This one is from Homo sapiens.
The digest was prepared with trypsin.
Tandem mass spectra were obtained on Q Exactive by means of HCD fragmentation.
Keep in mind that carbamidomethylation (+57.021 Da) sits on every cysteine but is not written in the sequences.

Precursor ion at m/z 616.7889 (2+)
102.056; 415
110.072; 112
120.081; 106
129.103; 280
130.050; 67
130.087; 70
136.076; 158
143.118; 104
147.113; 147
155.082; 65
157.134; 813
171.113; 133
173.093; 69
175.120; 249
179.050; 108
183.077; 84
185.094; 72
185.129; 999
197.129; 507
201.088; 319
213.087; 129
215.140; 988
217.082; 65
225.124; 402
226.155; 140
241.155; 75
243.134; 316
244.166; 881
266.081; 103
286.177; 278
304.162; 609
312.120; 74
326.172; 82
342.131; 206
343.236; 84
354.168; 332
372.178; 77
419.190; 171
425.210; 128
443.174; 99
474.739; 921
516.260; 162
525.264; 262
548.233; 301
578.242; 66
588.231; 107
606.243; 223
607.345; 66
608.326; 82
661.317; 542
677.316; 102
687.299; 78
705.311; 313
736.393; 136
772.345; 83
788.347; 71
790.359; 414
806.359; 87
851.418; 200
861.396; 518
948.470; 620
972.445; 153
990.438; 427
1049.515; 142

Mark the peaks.
215.14 a2; 304.16 y2; 661.32 y5; 861.40 y7; 990.44 y8; 102.06 a1; 790.36 y6; 225.12 b2-H2O; 354.17 b3-H2O; 243.13 b2; 548.23 y4; 175.12 y1; 419.19 y3; 772.35 y6-H2O; 372.18 b3

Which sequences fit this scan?
ELEAELEDER
Conf.: confident, 99%